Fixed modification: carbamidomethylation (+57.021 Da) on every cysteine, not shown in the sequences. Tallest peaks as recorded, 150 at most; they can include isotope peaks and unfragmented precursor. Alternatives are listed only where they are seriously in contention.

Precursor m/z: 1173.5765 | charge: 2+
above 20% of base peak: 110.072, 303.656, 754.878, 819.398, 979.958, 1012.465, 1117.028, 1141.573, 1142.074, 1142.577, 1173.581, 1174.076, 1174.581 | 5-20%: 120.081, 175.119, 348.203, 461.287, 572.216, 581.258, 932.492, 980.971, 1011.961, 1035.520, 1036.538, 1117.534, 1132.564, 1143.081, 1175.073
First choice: IPIHNEDITYDELVLM[+15.9949]MQR
Chance of being right: 0.60
Could also be: IPIHNEDITYDELVLMM[+15.9949]QR (0.30)
Species: Homo sapiens
Interpreted peaks (top candidate): 110.072 (imm(H)), 175.119 (y1), 348.203 (internal-PIH), 461.287 (b4), 581.258 (y4), 819.398 (b7), 932.492 (b8), 1011.961 (y16 2+), 1035.520 (y8), 1117.028 (y18 2+), 1117.534 (y18 2+ iso1), 1132.564 (y9-H2O), 1141.573 (parent-CH4SO 2+), 1142.074 (parent-CH4SO 2+ iso1), 1142.577 (parent-CH4SO 2+ iso2), 1143.081 (parent-CH4SO 2+ iso3), 1173.581 (parent 2+), 1174.076 (parent 2+ iso1), 1174.581 (parent 2+ iso2), 1175.073 (parent 2+ iso3)

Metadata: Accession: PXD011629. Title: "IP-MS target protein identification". Recorded for this sample: material: SDS-PAGE gel band of immunoprecipitate; treatment: immunoprecipitation with monoclonal antibody; extract: antibody pull-down, in-gel digest. Digest: trypsin. Spectra were acquired by HCD fragmentation.